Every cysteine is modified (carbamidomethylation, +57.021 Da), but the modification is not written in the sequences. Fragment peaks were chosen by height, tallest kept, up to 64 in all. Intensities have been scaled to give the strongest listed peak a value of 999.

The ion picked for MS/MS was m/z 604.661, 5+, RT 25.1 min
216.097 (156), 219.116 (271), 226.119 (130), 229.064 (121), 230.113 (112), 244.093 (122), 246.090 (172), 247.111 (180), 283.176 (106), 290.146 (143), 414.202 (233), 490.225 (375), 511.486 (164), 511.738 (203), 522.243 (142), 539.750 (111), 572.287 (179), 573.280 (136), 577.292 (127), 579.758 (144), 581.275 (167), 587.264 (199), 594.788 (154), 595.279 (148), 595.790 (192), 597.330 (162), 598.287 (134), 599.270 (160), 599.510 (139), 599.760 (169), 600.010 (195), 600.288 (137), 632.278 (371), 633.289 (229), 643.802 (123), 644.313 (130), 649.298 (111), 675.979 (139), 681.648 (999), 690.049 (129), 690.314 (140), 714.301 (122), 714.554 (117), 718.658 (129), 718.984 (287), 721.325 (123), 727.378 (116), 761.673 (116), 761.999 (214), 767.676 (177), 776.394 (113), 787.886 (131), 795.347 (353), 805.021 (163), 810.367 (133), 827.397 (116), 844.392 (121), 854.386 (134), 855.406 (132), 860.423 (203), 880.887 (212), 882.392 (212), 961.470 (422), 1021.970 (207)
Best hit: MNEDTQEEPGKSEEEKDSESHLAEDR 0.99
Chemical formula: C119H187N35O55S
Theoretical neutral mass: 3018.2632 Da
Bonds covered: 13 of 25
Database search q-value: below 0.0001
Protein's organism: Homo sapiens
Measured neutral mass: 3018.269 Da
Order not fixed by the main ion series: M1-N2, D4-T5, G10-K11, S12-E15, S18-E19, S20-L22, A23-E24, D25-R26
Peak assignments: b2-NH3 = 229.064, b2 = 246.090, internal PGK = 283.176, y2 = 290.146, y7++ = 414.202, y4 = 490.225, y9++ = 522.243, y10++ = 579.758, y11++ = 643.802, y17+++ = 649.298, y18+++ = 681.648, y20+++ = 767.676, y21+++ = 810.367, y7 = 827.397, y15++ = 880.887, y23+++ = 882.392, y18++ = 1021.970

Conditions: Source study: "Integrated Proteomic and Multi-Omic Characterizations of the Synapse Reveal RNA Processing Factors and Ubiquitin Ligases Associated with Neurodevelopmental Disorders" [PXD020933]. The study covers Homo sapiens and Mus musculus. Experimental condition: strain: hiPSC-derived induced neurons; material: induced neurons; time: 3 weeks; extract: postsynaptic density fraction. Proteins were digested with trypsin. The mass spectrometer used was Q Exactive, with HCD as the fragmentation method.